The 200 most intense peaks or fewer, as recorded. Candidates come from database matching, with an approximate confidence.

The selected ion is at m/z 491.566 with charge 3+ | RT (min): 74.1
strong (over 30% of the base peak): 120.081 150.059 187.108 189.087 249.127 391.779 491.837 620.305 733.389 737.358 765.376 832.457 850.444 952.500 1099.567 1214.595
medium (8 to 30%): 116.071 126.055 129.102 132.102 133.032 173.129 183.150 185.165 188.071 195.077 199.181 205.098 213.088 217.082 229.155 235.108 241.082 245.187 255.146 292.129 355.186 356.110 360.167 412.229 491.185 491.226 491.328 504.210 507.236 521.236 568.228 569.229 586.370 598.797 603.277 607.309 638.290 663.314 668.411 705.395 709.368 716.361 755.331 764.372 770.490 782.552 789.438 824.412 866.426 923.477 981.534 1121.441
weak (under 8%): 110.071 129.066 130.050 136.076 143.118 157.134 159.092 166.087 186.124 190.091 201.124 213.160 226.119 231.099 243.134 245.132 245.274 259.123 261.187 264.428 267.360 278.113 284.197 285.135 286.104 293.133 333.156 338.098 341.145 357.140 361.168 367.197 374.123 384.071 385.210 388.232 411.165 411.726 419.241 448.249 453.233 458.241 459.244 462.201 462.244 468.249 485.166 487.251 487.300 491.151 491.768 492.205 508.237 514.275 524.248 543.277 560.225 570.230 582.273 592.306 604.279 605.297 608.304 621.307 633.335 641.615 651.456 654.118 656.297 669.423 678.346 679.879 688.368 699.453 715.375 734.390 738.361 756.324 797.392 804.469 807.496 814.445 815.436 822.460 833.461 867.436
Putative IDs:
- EEDFYRGGKVSW: very high
Mods: none
Molecular formula: C67H93N17O21
Calculated monoisotopic mass: 1471.6732 Da
Intensity explained: 21%
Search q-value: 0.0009
Source protein: Sterile alpha motif domain-containing protein 9 (SAMD9, Q5K651)
Order not shown by the fragments: G7-V10
Fragment matches: immonium F at 120.081, immonium Y at 136.076, immonium W at 159.092, y1 at 205.098, a2 at 231.099, b2-H2O at 241.082, y2 at 292.129, y2 iso1 at 293.133, b3-H2O at 356.110, y9³⁺ at 367.197, b3 at 374.123, b10-H2O²⁺ at 582.273, y10-H2O²⁺ at 598.797, y6 at 633.335, y11-H2O²⁺ at 663.314, y7 at 789.438, y8 at 952.500, y9 at 1099.567, y10 at 1214.595

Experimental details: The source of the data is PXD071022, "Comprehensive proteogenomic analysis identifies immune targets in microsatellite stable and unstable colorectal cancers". The sample is from Homo sapiens. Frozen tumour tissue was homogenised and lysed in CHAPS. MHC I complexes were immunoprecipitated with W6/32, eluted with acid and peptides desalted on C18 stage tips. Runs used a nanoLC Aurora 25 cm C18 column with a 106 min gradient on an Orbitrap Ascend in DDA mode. The sample: material: primary tumor tissue (colon); clinical group: colorectal adenocarcinoma; extract: HLA class I peptides (W6/32 immunoprecipitation). Digestion enzyme: none used. Acquisition instrument: Orbitrap Ascend.